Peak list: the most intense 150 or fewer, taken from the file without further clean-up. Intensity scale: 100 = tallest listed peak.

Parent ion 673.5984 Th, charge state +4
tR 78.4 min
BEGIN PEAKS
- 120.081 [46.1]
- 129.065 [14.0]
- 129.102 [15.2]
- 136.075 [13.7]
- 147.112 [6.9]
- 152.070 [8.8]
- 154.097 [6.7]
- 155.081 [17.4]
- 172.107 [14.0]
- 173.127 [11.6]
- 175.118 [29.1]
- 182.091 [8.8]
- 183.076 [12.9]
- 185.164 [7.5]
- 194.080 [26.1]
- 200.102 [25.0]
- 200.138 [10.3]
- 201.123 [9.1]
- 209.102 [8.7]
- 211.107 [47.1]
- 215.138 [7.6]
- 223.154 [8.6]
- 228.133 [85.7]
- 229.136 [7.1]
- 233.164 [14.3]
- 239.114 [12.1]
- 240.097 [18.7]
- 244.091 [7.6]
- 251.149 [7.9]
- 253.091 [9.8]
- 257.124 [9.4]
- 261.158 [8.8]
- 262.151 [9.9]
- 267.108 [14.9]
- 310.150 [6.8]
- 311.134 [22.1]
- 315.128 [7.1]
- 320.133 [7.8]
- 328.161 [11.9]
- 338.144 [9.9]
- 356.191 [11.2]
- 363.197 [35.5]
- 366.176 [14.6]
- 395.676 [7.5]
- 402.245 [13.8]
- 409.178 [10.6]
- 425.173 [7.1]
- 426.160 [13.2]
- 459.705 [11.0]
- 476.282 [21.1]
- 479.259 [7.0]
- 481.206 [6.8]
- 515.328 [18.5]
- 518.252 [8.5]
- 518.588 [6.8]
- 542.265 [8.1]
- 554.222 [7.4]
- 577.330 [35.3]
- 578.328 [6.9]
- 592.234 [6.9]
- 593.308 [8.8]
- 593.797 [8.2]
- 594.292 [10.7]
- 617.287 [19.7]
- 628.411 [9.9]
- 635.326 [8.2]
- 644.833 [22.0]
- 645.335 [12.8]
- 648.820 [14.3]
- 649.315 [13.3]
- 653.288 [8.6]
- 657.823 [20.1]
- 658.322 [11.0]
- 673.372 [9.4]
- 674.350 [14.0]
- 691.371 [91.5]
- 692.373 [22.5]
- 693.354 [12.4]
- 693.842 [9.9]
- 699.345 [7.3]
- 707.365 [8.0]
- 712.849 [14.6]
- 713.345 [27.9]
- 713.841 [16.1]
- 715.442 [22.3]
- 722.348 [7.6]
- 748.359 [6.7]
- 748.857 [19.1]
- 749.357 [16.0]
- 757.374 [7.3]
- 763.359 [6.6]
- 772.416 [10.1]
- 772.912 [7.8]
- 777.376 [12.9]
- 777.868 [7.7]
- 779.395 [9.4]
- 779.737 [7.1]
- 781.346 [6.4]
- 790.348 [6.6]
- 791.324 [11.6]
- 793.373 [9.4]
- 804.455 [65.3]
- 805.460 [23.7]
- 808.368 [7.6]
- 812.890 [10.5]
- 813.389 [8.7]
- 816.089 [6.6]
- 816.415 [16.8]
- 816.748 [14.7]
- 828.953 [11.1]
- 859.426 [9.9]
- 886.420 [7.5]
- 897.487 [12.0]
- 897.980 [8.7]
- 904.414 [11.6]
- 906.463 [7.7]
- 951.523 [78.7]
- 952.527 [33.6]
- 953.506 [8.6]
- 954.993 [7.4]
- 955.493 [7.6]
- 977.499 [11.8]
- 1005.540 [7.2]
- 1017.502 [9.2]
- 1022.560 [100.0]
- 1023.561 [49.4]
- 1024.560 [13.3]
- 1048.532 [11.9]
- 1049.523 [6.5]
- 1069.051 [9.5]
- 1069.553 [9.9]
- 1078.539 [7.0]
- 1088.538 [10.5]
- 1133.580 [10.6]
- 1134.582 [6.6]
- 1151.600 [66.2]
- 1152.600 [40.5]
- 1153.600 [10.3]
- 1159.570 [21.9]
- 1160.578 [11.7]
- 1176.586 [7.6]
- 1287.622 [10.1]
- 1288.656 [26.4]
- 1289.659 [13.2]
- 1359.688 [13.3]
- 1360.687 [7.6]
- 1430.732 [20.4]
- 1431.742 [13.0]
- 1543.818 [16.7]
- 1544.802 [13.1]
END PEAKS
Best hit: VQQAQDLDHIIAAHEAFLNTITSR
Conf.: very high
Calculated mass: 2690.3776 Da
Precursor error: -4.9 ppm
Matched intensity: 60%
Cleavages seen: 20 of 23
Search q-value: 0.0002
Neutral mass: 2690.364 Da
Order taken from the database: V1-Q2, A4-Q5, D6-L7
What each peak is:
120.081  immonium F
172.107  internal-QA-CO
175.118  y1+
200.102  internal-QA
200.138  a2+
209.102  internal-AH
211.107  b2-NH3+
215.138  internal-TI
223.154  internal-HI-CO
228.133  b2+
229.136  b2+ 13C
233.164  internal-FL-CO
239.114  internal-HE-CO
244.091  internal-QD
251.149  internal-HI
253.091  internal-DH
257.124  internal-QQ
261.158  internal-FL
262.151  y2+
267.108  internal-HE
315.128  internal-AQD
320.133  internal-AHE-H2O
328.161  internal-QQA
338.144  internal-AHE
356.191  b3+
363.197  y3+
366.176  internal-LDH
409.178  internal-AAHE
476.282  y4+
479.259  internal-LDHI
481.206  internal-DLDH
577.330  y5+
578.328  y5+ 13C
644.833  y11++
645.335  y11++ 13C
653.288  b6-NH3+
691.371  y6+
692.373  y6+ 13C
693.354  b13-H2O++
772.416  y14++
772.912  y14++ 13C
779.395  y21+++
804.455  y7+
805.460  y7+ 13C
828.953  y15++
897.487  y16++
951.523  y8+
952.527  y8+ 13C
954.993  y17++
955.493  y17++ 13C
1005.540  y9-NH3+
1022.560  y9+
1023.561  y9+ 13C
1024.560  y9+ 13C2
1049.523  b19-NH3++
1069.051  y19++
1069.553  y19++ 13C
1151.600  y10+
1152.600  y10+ 13C
1153.600  y10+ 13C2
1288.656  y11+
1289.659  y11+ 13C
1359.688  y12+
1360.687  y12+ 13C
1430.732  y13+
1431.742  y13+ 13C
1543.818  y14+

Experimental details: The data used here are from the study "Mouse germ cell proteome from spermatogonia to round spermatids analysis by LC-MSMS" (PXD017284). Sample from Mus musculus. Recorded for this sample: material: male germ cells; fraction: fraction 4. The protease used was trypsin. The measurements used Q Exactive HF as the mass spectrometer and HCD for fragmentation.